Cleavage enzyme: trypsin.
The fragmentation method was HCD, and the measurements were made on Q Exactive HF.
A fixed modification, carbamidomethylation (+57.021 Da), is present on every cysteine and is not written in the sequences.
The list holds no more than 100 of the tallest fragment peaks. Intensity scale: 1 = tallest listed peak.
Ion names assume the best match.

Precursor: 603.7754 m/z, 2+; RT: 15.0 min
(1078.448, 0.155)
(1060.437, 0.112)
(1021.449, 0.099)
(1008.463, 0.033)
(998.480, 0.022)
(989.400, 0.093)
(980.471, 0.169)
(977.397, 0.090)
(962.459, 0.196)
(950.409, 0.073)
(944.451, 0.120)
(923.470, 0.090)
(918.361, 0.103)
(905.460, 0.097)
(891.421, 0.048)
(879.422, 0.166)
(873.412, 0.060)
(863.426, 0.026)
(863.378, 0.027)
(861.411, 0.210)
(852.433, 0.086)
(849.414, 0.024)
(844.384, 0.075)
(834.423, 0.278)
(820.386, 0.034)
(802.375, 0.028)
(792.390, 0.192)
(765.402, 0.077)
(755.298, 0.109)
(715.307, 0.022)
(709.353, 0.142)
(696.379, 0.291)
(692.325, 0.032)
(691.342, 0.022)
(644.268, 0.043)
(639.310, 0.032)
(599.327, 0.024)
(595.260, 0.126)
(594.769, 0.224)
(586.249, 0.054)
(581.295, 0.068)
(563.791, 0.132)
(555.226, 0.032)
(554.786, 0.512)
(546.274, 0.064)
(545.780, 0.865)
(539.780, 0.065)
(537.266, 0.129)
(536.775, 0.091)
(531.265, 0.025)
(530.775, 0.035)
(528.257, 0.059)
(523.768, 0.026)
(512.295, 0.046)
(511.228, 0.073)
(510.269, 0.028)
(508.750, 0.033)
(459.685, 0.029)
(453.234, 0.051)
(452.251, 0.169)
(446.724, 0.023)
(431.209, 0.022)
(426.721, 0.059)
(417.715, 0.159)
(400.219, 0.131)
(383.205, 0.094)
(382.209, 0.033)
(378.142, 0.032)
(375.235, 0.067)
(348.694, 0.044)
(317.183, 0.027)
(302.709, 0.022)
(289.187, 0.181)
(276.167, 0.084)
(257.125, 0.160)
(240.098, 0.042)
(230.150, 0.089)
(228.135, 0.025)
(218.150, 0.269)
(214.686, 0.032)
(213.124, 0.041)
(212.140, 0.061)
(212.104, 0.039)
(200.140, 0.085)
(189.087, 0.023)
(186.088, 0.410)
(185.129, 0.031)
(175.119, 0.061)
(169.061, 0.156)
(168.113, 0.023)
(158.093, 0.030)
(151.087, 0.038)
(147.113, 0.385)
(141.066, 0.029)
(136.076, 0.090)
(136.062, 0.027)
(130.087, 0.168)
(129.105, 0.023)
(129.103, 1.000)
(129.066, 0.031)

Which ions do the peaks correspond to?
- y1-H2O, 129.103
- y1-NH3, 130.087
- imm. Y, 136.076
- y1, 147.113
- y2-H2O, 200.140
- b2-H2O, 212.140
- b2-NH3, 213.124
- y2, 218.150
- b2, 230.150
- y3, 289.187
- b3, 317.183
- b4-H3PO4, 400.219
- y4, 452.251
- b7++, 459.685
- precursor-H3PO4++, 554.786
- y5, 581.295
- precursor-H2O++, 594.769
- precursor-NH3++, 595.260
- y6-H2O, 691.342
- y6-NH3, 692.325
- y6, 709.353
- b6, 755.298
- y7-H3PO4, 792.390
- b7-H3PO4, 820.386
- y8-H3PO4, 879.422
- b8-H3PO4, 891.421
- b7, 918.361
- b9-H3PO4, 962.459
- y8, 977.397
- y9-H3PO4, 980.471
- b8, 989.400
- b9, 1060.437
- y9, 1078.448

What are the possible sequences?
KTST(+79.97)QEYAAK, 98%

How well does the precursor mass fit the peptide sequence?
The mass error is +2.7 ppm, as the calculated m/z is 603.7737.

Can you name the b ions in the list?
b2, b3, b6, b7, b8 and b9.

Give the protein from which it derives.
Calcium/calmodulin-dependent protein kinase type II subunit gamma (CAMK2G, Q13555), residues 34 to 43.

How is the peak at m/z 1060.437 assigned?
That peak, m/z 1060.437, is b9: the first 9 residues (KTSTQEYAA), charge 1+.